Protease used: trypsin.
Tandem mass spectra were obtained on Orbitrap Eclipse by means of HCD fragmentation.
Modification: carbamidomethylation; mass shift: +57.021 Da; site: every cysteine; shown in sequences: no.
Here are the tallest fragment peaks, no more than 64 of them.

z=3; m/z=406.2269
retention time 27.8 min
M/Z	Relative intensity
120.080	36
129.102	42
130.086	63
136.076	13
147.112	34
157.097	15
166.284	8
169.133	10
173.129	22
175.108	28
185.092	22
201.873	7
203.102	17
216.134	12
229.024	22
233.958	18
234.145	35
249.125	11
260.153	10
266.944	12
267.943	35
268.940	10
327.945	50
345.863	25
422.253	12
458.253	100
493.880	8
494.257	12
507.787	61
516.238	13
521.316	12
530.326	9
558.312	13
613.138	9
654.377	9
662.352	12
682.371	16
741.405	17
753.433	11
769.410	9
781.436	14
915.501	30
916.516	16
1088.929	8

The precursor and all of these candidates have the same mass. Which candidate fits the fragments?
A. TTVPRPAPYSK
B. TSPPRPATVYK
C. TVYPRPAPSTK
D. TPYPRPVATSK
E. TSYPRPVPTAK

A. Matching b and y ions: 9 for A, 2 for B, 2 for C, 3 for D and 2 for E.

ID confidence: 0.99
Fragment matches:
mz,ion
458.253,y8++
130.086,y1-NH3+
507.787,y9++
129.102,y1-H2O+
234.145,y2+
147.112,y1+
915.501,y8+
175.108,a2+
185.092,b2-H2O+
203.102,b2+
558.312,y10++
136.076,Y immonium
662.352,y6+
216.134,y2-H2O+
422.253,internal PRPA
494.257,y4+